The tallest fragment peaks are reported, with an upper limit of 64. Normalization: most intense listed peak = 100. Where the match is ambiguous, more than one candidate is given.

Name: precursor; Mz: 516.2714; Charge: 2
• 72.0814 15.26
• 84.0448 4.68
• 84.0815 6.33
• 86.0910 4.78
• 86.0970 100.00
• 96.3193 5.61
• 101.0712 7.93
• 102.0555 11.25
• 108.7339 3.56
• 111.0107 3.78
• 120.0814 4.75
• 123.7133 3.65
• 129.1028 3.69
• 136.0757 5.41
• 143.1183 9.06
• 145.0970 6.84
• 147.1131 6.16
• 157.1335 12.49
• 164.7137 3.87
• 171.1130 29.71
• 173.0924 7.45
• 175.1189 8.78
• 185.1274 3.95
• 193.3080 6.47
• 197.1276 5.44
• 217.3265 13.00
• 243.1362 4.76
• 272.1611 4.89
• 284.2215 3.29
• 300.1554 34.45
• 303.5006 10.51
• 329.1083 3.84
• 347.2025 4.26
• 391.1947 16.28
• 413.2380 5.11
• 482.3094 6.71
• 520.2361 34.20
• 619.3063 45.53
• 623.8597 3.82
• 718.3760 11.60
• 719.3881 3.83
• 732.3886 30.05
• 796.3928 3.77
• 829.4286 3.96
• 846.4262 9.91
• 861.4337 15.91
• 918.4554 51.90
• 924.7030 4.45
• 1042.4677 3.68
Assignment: IGELVESER (confident, 99%)
Modified residues: none
Calculated monoisotopic mass: 1030.5295 Da
Intensity explained: 69%
Measured neutral mass: 1030.528 Da
Labelled peaks:
72.08,imm V
84.04,imm E-H2O
86.10,imm L/I
102.06,imm E
143.12,a2
171.11,b2
175.12,y1
243.14,internal EL
272.16,a3
300.16,b3
391.19,y3
413.24,b4
520.24,y4
619.31,y5
732.39,y6
861.43,y7
918.46,y8

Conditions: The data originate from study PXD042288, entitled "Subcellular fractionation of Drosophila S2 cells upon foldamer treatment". The sample originates from Drosophila melanogaster. Conditions of this sample: material: cultured cells; medium: Schneider's Drosophila medium; time: 48 h. Digestion was done with trypsin. Fragmentation was carried out by HCD, with Q Exactive HF as the instrument.